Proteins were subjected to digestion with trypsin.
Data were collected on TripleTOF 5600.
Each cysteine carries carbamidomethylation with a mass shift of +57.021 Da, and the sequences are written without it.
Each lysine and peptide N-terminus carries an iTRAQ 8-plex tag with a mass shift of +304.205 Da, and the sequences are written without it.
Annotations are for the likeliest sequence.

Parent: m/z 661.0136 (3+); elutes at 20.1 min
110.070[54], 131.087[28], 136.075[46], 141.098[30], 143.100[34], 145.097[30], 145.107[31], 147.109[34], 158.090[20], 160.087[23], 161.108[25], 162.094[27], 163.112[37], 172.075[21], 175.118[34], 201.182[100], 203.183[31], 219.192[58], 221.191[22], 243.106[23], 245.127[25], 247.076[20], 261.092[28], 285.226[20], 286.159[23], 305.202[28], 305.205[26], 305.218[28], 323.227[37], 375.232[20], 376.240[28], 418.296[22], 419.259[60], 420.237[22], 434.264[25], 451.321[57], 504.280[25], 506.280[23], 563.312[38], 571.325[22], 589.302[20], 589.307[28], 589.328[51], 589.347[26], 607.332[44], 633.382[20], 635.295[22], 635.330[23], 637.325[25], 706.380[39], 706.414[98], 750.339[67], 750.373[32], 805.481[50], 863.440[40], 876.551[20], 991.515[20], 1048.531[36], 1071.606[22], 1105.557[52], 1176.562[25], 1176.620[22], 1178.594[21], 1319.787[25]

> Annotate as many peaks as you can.
mz,ion
158.090,y1-17
175.118,y1
245.127,y2-17
375.232,y3
419.259,b1
504.280,y4
506.280,b2
589.328,b3-18
607.332,b3
635.330,y5
706.414,b4
750.339,y6
805.481,b5
863.440,y7
1176.562,y12

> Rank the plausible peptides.
NSTVVAGGGAIDMEISR (99%)

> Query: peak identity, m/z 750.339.
The ion y6 accounts for m/z 750.339: the last 6 residues (DMEISR), charge 1+.

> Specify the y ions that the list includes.
y1, y3, y4, y5, y6, y7 and y12.

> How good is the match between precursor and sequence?
Calculated m/z: 661.0157; error: -3.2 ppm.

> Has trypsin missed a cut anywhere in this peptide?
No site was missed.